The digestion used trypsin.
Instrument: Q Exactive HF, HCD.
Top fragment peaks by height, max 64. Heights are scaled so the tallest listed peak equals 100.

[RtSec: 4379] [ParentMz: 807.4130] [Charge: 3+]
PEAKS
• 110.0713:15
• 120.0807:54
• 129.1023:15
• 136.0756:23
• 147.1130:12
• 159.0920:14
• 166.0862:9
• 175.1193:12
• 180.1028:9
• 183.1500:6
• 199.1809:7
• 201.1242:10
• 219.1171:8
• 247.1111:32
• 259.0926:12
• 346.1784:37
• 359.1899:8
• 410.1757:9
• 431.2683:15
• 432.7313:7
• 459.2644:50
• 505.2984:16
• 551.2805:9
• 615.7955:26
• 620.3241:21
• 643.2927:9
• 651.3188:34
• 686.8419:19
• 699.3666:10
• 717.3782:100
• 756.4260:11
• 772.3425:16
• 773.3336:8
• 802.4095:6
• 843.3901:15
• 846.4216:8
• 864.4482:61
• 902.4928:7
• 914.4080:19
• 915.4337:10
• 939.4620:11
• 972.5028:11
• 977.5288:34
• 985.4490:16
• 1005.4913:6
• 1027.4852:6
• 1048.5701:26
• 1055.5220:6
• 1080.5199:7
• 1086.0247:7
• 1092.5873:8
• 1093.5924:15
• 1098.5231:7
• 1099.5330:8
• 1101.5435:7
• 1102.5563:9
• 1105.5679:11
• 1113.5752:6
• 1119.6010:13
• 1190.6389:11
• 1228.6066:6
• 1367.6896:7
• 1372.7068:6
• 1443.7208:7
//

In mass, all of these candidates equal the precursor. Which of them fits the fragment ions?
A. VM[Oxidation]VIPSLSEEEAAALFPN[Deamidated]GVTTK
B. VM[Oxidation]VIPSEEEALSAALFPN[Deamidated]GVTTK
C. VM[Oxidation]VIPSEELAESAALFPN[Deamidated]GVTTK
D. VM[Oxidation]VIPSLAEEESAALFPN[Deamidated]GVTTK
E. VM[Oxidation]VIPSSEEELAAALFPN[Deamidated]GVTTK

Candidate A. Counting the matched b and y ions gives 18 for A, 14 for B, 14 for C, 15 for D and 15 for E.

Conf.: very high
Assigned peaks: 147.1130 is y1; 505.2984 is y5; 620.3241 is y6; 717.3782 is y7; 359.1899 is y7++; 864.4482 is y8; 432.7313 is y8++; 977.5288 is y9; 1048.5701 is y10; 1119.6010 is y11; 1190.6389 is y12; 247.1111 is b2; 346.1784 is b3; 459.2644 is b4; 756.4260 is b7; 972.5028 is b9; 1101.5435 is b10; 1443.7208 is b14; 129.1023 is y1-H2O; 699.3666 is y7-H2O; 846.4216 is y8-H2O; 219.1171 is a2; 431.2683 is a4; 201.1242 is internal SL; 259.0926 is internal EE; 643.2927 is internal PSLSEE; 120.0807 is imm F; 1102.5563 is b10 isotope